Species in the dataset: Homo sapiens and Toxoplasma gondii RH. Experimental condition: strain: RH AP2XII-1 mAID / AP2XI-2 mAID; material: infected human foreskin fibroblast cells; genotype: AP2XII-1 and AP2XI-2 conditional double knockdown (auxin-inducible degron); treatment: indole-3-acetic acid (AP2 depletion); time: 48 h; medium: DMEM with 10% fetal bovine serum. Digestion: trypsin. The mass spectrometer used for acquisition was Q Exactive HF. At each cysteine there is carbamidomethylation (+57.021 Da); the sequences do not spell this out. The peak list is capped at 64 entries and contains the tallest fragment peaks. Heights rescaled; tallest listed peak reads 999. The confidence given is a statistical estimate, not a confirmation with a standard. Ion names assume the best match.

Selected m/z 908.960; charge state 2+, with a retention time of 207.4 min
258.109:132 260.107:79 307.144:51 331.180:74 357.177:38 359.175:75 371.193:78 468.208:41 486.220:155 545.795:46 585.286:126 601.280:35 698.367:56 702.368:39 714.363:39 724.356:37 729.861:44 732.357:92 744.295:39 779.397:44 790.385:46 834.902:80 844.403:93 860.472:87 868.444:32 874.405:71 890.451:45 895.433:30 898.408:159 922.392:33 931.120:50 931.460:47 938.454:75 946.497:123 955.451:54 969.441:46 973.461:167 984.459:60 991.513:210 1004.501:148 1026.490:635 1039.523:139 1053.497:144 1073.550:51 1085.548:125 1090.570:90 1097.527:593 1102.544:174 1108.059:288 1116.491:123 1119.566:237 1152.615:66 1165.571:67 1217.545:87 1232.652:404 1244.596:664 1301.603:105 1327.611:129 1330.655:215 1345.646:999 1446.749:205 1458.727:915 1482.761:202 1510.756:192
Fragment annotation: 1345.65 = y12 | 1458.73 = y13 | 1244.60 = y11 | 1026.49 = y9 | 1097.53 = y10 | 1482.76 = a15 | 1510.76 = b15 | 260.11 = b3 | 359.18 = b4 | 331.18 = a4 | 307.14 = y2 | 729.86 = y13 2+ | 779.40 = y14 2+ | 702.37 = b7-H2O
Candidate peptides:
- AGMVLTFAPVGLTTECK with a sodium ion in place of a proton (+21.982 Da); the site is not settled (prob. 40%)